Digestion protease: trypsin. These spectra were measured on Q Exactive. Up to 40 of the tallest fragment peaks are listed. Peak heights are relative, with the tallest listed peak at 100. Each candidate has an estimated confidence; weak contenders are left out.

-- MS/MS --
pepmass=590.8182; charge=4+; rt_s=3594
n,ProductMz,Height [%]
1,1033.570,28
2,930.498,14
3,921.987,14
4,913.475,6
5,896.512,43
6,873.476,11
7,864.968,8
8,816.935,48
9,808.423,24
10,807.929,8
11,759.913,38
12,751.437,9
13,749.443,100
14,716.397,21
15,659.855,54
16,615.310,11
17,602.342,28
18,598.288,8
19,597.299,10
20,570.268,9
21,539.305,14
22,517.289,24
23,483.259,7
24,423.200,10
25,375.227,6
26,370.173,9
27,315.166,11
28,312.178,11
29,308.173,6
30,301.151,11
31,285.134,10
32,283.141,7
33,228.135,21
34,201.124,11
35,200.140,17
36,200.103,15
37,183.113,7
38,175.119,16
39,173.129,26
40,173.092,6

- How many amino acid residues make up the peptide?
  Its length is 22 residues.

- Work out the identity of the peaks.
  {"internal-AT": 173.09, "internal-SL-CO": 173.13, "y1": 175.12, "internal-SL-H2O": 183.11, "b3": 200.10, "internal-LN-CO": 200.14, "internal-SL": 201.12, "internal-LN": 228.14, "b4-H2O": 283.14, "internal-HF": 285.13, "b4": 301.15, "internal-GIH": 308.17, "y2": 312.18, "internal-SLN": 315.17, "b5-H2O": 370.17, "y6++": 375.23, "internal-DGIH": 423.20, "b6-H2O": 483.26, "y8++": 517.29, "y4": 539.31, "b7-H2O": 597.30, "b7-NH3": 598.29, "y10++": 602.34, "b7": 615.31, "y11++": 659.86, "y12++": 716.40, "y6": 749.44, "y13++": 759.91, "y14-H2O++": 807.93, "y14-NH3++": 808.42, "y14++": 816.94, "y15-NH3++": 864.97, "y15++": 873.48, "y7": 896.51, "y16-NH3++": 921.99, "y16++": 930.50, "y8": 1033.57}

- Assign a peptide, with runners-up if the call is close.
  AGATSLNLNSIDGIHFPLNIHR, almost certain, 99%

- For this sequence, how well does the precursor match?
  Since the calculated m/z is 590.8172, the error works out to +1.7 ppm.